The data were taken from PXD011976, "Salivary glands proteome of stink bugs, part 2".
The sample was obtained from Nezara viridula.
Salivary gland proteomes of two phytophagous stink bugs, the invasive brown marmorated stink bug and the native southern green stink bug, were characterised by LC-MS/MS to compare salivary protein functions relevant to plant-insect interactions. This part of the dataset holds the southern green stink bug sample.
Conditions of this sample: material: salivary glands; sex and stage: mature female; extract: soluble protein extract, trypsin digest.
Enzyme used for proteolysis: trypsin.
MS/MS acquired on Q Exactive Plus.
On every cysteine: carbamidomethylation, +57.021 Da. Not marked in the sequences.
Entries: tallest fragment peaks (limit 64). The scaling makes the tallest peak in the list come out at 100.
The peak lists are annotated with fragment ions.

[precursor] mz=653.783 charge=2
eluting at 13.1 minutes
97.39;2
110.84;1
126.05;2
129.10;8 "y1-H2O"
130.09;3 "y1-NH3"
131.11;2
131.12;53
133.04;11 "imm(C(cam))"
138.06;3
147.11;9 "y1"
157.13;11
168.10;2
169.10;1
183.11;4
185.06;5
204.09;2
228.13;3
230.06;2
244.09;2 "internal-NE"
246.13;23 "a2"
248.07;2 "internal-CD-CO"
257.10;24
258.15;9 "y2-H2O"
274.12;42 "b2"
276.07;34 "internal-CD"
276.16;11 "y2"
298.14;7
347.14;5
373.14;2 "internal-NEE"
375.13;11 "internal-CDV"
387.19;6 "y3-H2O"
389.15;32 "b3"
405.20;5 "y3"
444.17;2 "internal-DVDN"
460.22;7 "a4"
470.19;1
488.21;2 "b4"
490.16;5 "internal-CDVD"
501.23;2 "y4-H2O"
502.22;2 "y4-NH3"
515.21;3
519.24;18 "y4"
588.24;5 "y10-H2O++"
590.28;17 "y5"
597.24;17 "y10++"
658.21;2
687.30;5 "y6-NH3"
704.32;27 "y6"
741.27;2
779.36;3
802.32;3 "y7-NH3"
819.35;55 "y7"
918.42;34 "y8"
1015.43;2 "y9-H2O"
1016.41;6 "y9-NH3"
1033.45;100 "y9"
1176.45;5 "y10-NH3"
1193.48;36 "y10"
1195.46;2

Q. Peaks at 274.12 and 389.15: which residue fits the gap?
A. The spacing of 115.03 matches aspartate (D), whose residue mass is 115.03.

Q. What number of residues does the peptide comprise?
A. It contains 11 residues.

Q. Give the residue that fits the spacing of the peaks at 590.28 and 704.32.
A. They sit 114.04 apart, and that matches asparagine (N) (residue mass 114.04).

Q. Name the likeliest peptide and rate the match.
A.
- ICDVDNANEEK (0.99)

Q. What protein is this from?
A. Troponin I (NEZAVI_LOCUS9308, A0A9P0MPB1), residues 81 to 91.

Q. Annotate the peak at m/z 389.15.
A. m/z 389.15 represents b3, namely the first 3 residues (ICD), charge 1+.

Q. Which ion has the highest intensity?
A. It is y9 at m/z 1033.45: the last 9 residues (DVDNANEEK), charge 1+.

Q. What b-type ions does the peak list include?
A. b2, b3 and b4.